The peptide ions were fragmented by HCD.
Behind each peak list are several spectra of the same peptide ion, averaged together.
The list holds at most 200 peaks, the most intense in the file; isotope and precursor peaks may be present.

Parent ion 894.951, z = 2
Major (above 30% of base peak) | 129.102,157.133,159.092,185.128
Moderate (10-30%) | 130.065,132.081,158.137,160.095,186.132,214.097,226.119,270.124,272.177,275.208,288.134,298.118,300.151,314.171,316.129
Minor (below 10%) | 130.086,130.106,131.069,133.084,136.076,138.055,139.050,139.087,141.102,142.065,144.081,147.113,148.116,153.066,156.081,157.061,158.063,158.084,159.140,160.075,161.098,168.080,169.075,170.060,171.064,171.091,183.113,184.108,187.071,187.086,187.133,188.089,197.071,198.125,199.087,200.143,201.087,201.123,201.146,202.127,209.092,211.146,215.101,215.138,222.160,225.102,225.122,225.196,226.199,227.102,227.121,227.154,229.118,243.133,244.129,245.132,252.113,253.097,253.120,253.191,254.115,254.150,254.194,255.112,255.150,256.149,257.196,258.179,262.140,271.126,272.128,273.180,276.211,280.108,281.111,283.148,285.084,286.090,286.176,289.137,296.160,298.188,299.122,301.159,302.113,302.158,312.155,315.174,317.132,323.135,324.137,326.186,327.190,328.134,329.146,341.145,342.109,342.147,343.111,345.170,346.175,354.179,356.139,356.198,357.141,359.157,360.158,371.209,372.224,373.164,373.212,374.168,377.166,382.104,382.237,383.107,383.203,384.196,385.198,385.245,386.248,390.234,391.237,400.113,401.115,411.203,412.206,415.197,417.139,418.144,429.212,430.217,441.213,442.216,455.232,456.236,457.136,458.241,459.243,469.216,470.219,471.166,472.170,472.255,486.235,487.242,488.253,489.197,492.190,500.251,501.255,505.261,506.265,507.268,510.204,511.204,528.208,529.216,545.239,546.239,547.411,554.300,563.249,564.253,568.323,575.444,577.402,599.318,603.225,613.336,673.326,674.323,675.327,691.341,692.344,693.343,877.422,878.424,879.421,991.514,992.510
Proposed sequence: ALEWLADIWWDDKK
Match confidence: 0.99
Also possible: -
Theoretical neutral mass: 1787.8883 Da
Explained intensity: 63%
Backbone bonds with an ion: 10 of 13
Marked peaks:
mz,ion
129.102,y1-H2O
130.086,y1-NH3
130.106,y1-H2O iso1
147.113,y1
148.116,y1 iso1
157.133,a2
158.137,a2 iso1
159.092,Imm-W
159.140,a2 iso2
160.095,Imm-W iso1
161.098,Imm-W iso2
185.128,b2
186.132,b2 iso1
187.071,int. AD
187.133,b2 iso2
201.123,int. DI-CO
202.127,int. DI-CO iso1
215.138,int. LE-CO
225.122,int. LE-H2O
229.118,int. DI
243.133,int. LE
244.129,int. DK
245.132,int. DK iso1
257.196,y2-H2O
258.179,y2-NH3
275.208,y2
276.211,y2 iso1
286.176,a3
288.134,int. EW-CO
289.137,int. EW-CO iso1
296.160,b3-H2O
298.118,int. EW-H2O
299.122,int. EW-H2O iso1
300.151,int. LAD
301.159,int. LAD iso1
302.113,int. WD
302.158,int. LAD iso2
314.171,b3
315.174,b3 iso1
316.129,int. EW
317.132,int. EW iso1
345.170,int. WW-CO
346.175,int. WW-CO iso1
359.157,int. DDK
360.158,int. DDK iso1
371.209,int. WLA
372.224,y3-H2O
373.164,int. WW
373.212,y3-NH3
390.234,y3
391.237,y3 iso1
411.203,int. LEW-H2O
412.206,int. LEW-H2O iso1
415.197,int. DIW
417.139,int. WDD
418.144,int. WDD iso1
429.212,int. LEW
430.217,int. LEW iso1
472.255,a4
486.235,int. WLAD
500.251,b4
505.261,y4
506.265,y4 iso1
507.268,y4 iso2
545.239,int. WDDK
603.225,int. WWDD
613.336,b5
673.326,y5-H2O
691.341,y5
692.344,y5 iso1
693.343,y5 iso2
877.422,y6